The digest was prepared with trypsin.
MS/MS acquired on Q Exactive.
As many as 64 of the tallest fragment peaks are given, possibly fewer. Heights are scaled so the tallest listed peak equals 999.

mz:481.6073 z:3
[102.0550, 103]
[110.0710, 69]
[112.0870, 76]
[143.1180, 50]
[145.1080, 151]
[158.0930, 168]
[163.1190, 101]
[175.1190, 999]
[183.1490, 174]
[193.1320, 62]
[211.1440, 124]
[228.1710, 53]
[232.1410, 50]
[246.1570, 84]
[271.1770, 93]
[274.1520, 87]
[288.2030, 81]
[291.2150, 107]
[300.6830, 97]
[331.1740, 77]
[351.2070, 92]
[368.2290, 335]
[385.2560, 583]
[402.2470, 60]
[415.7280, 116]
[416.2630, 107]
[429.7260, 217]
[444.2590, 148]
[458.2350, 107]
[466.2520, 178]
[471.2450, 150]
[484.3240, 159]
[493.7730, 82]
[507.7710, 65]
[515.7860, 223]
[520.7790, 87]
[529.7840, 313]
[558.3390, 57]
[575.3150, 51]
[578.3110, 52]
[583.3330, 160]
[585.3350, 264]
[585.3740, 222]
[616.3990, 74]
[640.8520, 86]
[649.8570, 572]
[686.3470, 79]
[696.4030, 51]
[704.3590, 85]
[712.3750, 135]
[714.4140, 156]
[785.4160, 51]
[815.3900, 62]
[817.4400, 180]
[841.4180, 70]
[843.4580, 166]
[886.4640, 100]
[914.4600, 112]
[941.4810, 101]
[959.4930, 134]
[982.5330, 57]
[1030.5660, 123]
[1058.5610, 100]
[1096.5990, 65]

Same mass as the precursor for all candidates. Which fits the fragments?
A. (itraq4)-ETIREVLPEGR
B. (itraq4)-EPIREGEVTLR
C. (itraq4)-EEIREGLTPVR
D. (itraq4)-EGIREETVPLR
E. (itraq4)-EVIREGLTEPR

Option D: (itraq4)-EGIREETVPLR.

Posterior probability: 0.99
Matched peaks: 175.1190 -> y1 | 288.2030 -> y2 | 385.2560 -> y3 | 193.1320 -> y3²⁺ | 484.3240 -> y4 | 585.3740 -> y5 | 714.4140 -> y6 | 843.4580 -> y7 | 585.3350 -> y10²⁺ | 274.1520 -> b1 | 331.1740 -> b2 | 444.2590 -> b3 | 300.6830 -> b4²⁺ | 429.7260 -> b6²⁺ | 959.4930 -> b7 | 1058.5610 -> b8 | 529.7840 -> b8²⁺ | 578.3110 -> b9²⁺ | 158.0930 -> y1-NH3 | 271.1770 -> y2-NH3 | 368.2290 -> y3-NH3 | 696.4030 -> y6-H2O | 982.5330 -> y8-NH3 | 583.3330 -> b4-NH3 | 712.3750 -> b5-NH3 | 841.4180 -> b6-NH3 | 941.4810 -> b7-H2O | 471.2450 -> b7-H2O²⁺ | 520.7790 -> b8-H2O²⁺ | 246.1570 -> a1 | 416.2630 -> a3 | 1030.5660 -> a8 | 183.1490 -> int(PL-CO) | 211.1440 -> int(PL) | 102.0550 -> imm. E | 112.0870 -> imm. R-NH3 | 145.1080 -> cleaved tag